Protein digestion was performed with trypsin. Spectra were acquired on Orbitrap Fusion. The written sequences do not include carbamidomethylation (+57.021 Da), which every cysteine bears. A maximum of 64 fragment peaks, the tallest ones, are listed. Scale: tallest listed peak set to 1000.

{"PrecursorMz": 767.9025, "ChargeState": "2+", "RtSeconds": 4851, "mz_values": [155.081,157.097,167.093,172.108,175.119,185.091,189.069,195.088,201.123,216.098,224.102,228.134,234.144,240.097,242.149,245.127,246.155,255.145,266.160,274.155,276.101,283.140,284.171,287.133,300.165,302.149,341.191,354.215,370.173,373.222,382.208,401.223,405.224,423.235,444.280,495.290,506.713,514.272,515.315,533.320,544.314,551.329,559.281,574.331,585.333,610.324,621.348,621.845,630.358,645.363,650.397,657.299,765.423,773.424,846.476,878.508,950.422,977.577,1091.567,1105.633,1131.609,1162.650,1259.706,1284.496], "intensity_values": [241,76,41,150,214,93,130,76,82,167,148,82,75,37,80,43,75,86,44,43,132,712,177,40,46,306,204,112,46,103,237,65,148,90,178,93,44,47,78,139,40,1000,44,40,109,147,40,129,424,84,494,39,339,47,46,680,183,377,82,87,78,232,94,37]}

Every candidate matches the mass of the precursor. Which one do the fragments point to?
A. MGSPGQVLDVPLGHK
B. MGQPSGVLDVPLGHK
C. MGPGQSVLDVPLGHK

A; MGSPGQVLDVPLGHK.

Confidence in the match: 0.99
Peak labels:
284.171	y2
341.191	y3
551.329	y5
650.397	y6
765.423	y7
878.508	y8
977.577	y9
1105.633	y10
1162.650	y11
1259.706	y12
630.358	y12 2+
189.069	b2
276.101	b3
657.299	b7
266.160	y2-H2O
544.314	y10-H2O 2+
621.348	y12-H2O 2+
621.845	y12-NH3 2+
155.081	internal PG
157.097	internal SP-CO
167.093	internal GH-CO
185.091	internal SP
195.088	internal GH
228.134	internal QV
283.140	internal PGQ
370.173	internal SPGQ
382.208	internal PGQV
405.224	internal PLGH
495.290	internal PGQVL